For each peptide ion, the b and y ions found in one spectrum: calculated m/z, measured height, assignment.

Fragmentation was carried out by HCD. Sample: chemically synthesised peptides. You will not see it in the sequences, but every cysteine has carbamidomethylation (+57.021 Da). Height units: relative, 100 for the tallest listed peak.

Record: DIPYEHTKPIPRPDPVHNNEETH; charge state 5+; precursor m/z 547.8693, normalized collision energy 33
MZ=156.077 | intensity=100 | assignment=y(1)
MZ=229.118 | intensity=32 | assignment=b(2)
MZ=257.124 | intensity=40 | assignment=y(2)
MZ=372.151 | intensity=3 | assignment=y(6)++
MZ=386.167 | intensity=7 | assignment=y(3)
MZ=440.681 | intensity=41 | assignment=y(7)++
MZ=490.215 | intensity=3 | assignment=y(8)++
MZ=514.575 | intensity=4 | assignment=y(13)+++
MZ=515.210 | intensity=5 | assignment=y(4)
MZ=538.741 | intensity=39 | assignment=y(9)++
MZ=584.620 | intensity=24 | assignment=y(15)+++
MZ=586.305 | intensity=6 | assignment=b(15)+++
MZ=627.318 | intensity=10 | assignment=y(16)+++
MZ=629.253 | intensity=12 | assignment=y(5)
MZ=644.781 | intensity=2 | assignment=y(11)++
MZ=661.001 | intensity=4 | assignment=y(17)+++
MZ=665.015 | intensity=5 | assignment=b(17)+++
MZ=706.687 | intensity=9 | assignment=y(18)+++
MZ=743.295 | intensity=18 | assignment=y(6)
MZ=749.702 | intensity=7 | assignment=y(19)+++
MZ=771.358 | intensity=8 | assignment=y(13)++
MZ=804.056 | intensity=5 | assignment=y(20)+++
MZ=876.427 | intensity=16 | assignment=y(15)++
MZ=880.354 | intensity=5 | assignment=y(7)
MZ=940.474 | intensity=3 | assignment=y(16)++
MZ=990.998 | intensity=2 | assignment=y(17)++
MZ=1076.476 | intensity=5 | assignment=y(9)

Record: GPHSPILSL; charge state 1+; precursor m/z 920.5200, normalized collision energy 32
MZ=292.140 | intensity=60 | assignment=b(3)
MZ=332.218 | intensity=16 | assignment=y(3)
MZ=379.172 | intensity=100 | assignment=b(4)
MZ=476.225 | intensity=11 | assignment=b(5)
MZ=542.355 | intensity=36 | assignment=y(5)
MZ=589.309 | intensity=21 | assignment=b(6)
MZ=629.387 | intensity=8 | assignment=y(6)
MZ=702.393 | intensity=27 | assignment=b(7)
MZ=766.446 | intensity=17 | assignment=y(7)
MZ=789.425 | intensity=30 | assignment=b(8)

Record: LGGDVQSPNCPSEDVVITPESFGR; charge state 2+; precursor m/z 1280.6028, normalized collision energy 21
MZ=175.119 | intensity=2 | assignment=y(1)
MZ=232.140 | intensity=7 | assignment=y(2)
MZ=343.161 | intensity=1 | assignment=b(4)
MZ=379.209 | intensity=3 | assignment=y(3)
MZ=442.230 | intensity=3 | assignment=b(5)
MZ=466.241 | intensity=7 | assignment=y(4)
MZ=570.288 | intensity=18 | assignment=b(6)
MZ=657.320 | intensity=22 | assignment=b(7)
MZ=692.336 | intensity=81 | assignment=y(6)
MZ=793.384 | intensity=100 | assignment=y(7)
MZ=868.416 | intensity=5 | assignment=b(9)
MZ=906.468 | intensity=26 | assignment=y(8)
MZ=952.446 | intensity=3 | assignment=y(17)++
MZ=995.962 | intensity=4 | assignment=y(18)++
MZ=1005.536 | intensity=19 | assignment=y(9)
MZ=1028.447 | intensity=13 | assignment=b(10)
MZ=1059.992 | intensity=10 | assignment=y(19)++
MZ=1104.605 | intensity=5 | assignment=y(10)
MZ=1109.526 | intensity=6 | assignment=y(20)++
MZ=1195.550 | intensity=5 | assignment=y(22)++
MZ=1212.531 | intensity=3 | assignment=b(12)
MZ=1219.632 | intensity=5 | assignment=y(11)
MZ=1341.574 | intensity=3 | assignment=b(13)
MZ=1348.674 | intensity=2 | assignment=y(12)
MZ=1435.706 | intensity=1 | assignment=y(13)
MZ=1456.601 | intensity=4 | assignment=b(14)
MZ=1532.759 | intensity=14 | assignment=y(14)
MZ=1555.669 | intensity=9 | assignment=b(15)
MZ=1654.738 | intensity=12 | assignment=b(16)
MZ=1692.790 | intensity=3 | assignment=y(15)
MZ=1767.822 | intensity=27 | assignment=b(17)
MZ=1868.870 | intensity=16 | assignment=b(18)
MZ=1903.885 | intensity=13 | assignment=y(17)
MZ=1990.917 | intensity=7 | assignment=y(18)

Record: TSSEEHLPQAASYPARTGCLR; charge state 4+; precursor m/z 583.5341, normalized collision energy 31
MZ=175.119 | intensity=2 | assignment=y(1)
MZ=189.087 | intensity=15 | assignment=b(2)
MZ=465.751 | intensity=8 | assignment=y(8)++
MZ=505.233 | intensity=2 | assignment=b(9)++
MZ=516.596 | intensity=14 | assignment=y(14)+++
MZ=534.204 | intensity=1 | assignment=b(5)
MZ=547.282 | intensity=5 | assignment=y(9)++
MZ=590.798 | intensity=20 | assignment=y(10)++
MZ=599.977 | intensity=4 | assignment=y(16)+++
MZ=626.317 | intensity=22 | assignment=y(11)++
MZ=642.992 | intensity=3 | assignment=y(17)+++
MZ=661.835 | intensity=30 | assignment=y(12)++
MZ=671.263 | intensity=5 | assignment=b(6)
MZ=686.006 | intensity=2 | assignment=y(18)+++
MZ=715.016 | intensity=32 | assignment=y(19)+++
MZ=725.865 | intensity=12 | assignment=y(13)++
MZ=744.027 | intensity=14 | assignment=y(20)+++
MZ=774.391 | intensity=100 | assignment=y(14)++
MZ=784.347 | intensity=5 | assignment=b(7)
MZ=785.363 | intensity=2 | assignment=b(15)++
MZ=830.933 | intensity=14 | assignment=y(15)++
MZ=899.462 | intensity=3 | assignment=y(16)++

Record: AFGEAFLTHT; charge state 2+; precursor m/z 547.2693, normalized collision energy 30
MZ=219.113 | intensity=52 | assignment=b(2)
MZ=257.124 | intensity=34 | assignment=y(2)
MZ=276.134 | intensity=20 | assignment=b(3)
MZ=309.666 | intensity=2 | assignment=y(5)++
MZ=358.172 | intensity=27 | assignment=y(3)
MZ=405.177 | intensity=12 | assignment=b(4)
MZ=471.256 | intensity=22 | assignment=y(4)
MZ=476.214 | intensity=3 | assignment=b(5)
MZ=511.751 | intensity=6 | assignment=y(9)++
MZ=618.325 | intensity=31 | assignment=y(5)
MZ=689.362 | intensity=42 | assignment=y(6)
MZ=875.426 | intensity=100 | assignment=y(8)
MZ=1022.494 | intensity=2 | assignment=y(9)

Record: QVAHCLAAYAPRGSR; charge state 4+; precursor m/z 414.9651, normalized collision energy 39
MZ=175.119 | intensity=63 | assignment=y(1)
MZ=262.151 | intensity=4 | assignment=y(2)
MZ=286.667 | intensity=26 | assignment=y(5)++
MZ=319.172 | intensity=22 | assignment=y(3)
MZ=322.185 | intensity=25 | assignment=y(6)++
MZ=403.717 | intensity=47 | assignment=y(7)++
MZ=436.230 | intensity=16 | assignment=b(4)
MZ=439.236 | intensity=100 | assignment=y(8)++
MZ=453.563 | intensity=6 | assignment=y(12)+++
MZ=474.754 | intensity=97 | assignment=y(9)++
MZ=477.242 | intensity=3 | assignment=y(13)+++
MZ=531.296 | intensity=41 | assignment=y(10)++
MZ=572.326 | intensity=9 | assignment=y(5)
MZ=611.311 | intensity=49 | assignment=y(11)++
MZ=643.363 | intensity=6 | assignment=y(6)
MZ=948.501 | intensity=5 | assignment=y(9)

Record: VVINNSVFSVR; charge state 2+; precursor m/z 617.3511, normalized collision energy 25
MZ=175.119 | intensity=11 | assignment=y(1)
MZ=199.144 | intensity=84 | assignment=b(2)
MZ=274.187 | intensity=4 | assignment=y(2)
MZ=312.228 | intensity=14 | assignment=b(3)
MZ=361.219 | intensity=17 | assignment=y(3)
MZ=426.271 | intensity=6 | assignment=b(4)
MZ=461.741 | intensity=5 | assignment=y(8)++
MZ=508.288 | intensity=34 | assignment=y(4)
MZ=518.283 | intensity=53 | assignment=y(9)++
MZ=540.314 | intensity=5 | assignment=b(5)
MZ=567.817 | intensity=8 | assignment=y(10)++
MZ=607.356 | intensity=22 | assignment=y(5)
MZ=627.346 | intensity=4 | assignment=b(6)
MZ=694.388 | intensity=31 | assignment=y(6)
MZ=808.431 | intensity=42 | assignment=y(7)
MZ=922.474 | intensity=99 | assignment=y(8)
MZ=1035.558 | intensity=100 | assignment=y(9)
MZ=1134.627 | intensity=4 | assignment=y(10)

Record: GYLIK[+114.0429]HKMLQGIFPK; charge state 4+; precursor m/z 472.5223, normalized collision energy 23
MZ=147.113 | intensity=4 | assignment=y(1)
MZ=196.121 | intensity=1 | assignment=y(3)++
MZ=221.092 | intensity=9 | assignment=b(2)
MZ=244.166 | intensity=9 | assignment=y(2)
MZ=252.663 | intensity=2 | assignment=y(4)++
MZ=334.176 | intensity=3 | assignment=b(3)
MZ=391.234 | intensity=19 | assignment=y(3)
MZ=442.917 | intensity=3 | assignment=b(10)+++
MZ=461.924 | intensity=2 | assignment=b(11)+++
MZ=467.265 | intensity=2 | assignment=y(8)++
MZ=480.943 | intensity=5 | assignment=y(11)+++
MZ=499.618 | intensity=2 | assignment=b(12)+++
MZ=504.318 | intensity=2 | assignment=y(4)
MZ=518.638 | intensity=21 | assignment=y(12)+++
MZ=531.312 | intensity=2 | assignment=y(9)++
MZ=556.332 | intensity=100 | assignment=y(13)+++
MZ=561.340 | intensity=13 | assignment=y(5)
MZ=599.842 | intensity=5 | assignment=y(10)++
MZ=610.687 | intensity=6 | assignment=y(14)+++
MZ=663.871 | intensity=4 | assignment=b(10)++
MZ=692.382 | intensity=20 | assignment=b(11)++
MZ=720.911 | intensity=4 | assignment=y(11)++
MZ=748.924 | intensity=4 | assignment=b(12)++
MZ=777.453 | intensity=1 | assignment=y(12)++
MZ=822.458 | intensity=1 | assignment=b(13)++

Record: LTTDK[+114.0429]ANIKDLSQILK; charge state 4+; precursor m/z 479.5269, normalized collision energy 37
MZ=147.113 | intensity=100 | assignment=y(1)
MZ=187.144 | intensity=91 | assignment=y(3)++
MZ=215.139 | intensity=42 | assignment=b(2)
MZ=260.197 | intensity=91 | assignment=y(2)
MZ=373.281 | intensity=38 | assignment=y(3)
MZ=431.214 | intensity=5 | assignment=b(4)
MZ=472.792 | intensity=18 | assignment=y(8)++
MZ=501.340 | intensity=21 | assignment=y(4)
MZ=586.356 | intensity=8 | assignment=y(10)++
MZ=588.372 | intensity=39 | assignment=y(5)
MZ=607.822 | intensity=5 | assignment=b(10)++
MZ=621.874 | intensity=27 | assignment=y(11)++
MZ=701.456 | intensity=27 | assignment=y(6)
MZ=742.943 | intensity=10 | assignment=y(12)++
MZ=744.389 | intensity=6 | assignment=b(6)
MZ=800.457 | intensity=19 | assignment=y(13)++
MZ=816.483 | intensity=83 | assignment=y(7)
MZ=858.432 | intensity=6 | assignment=b(7)
MZ=944.578 | intensity=42 | assignment=y(8)
MZ=1057.662 | intensity=7 | assignment=y(9)
MZ=1171.704 | intensity=11 | assignment=y(10)
MZ=1242.742 | intensity=7 | assignment=y(11)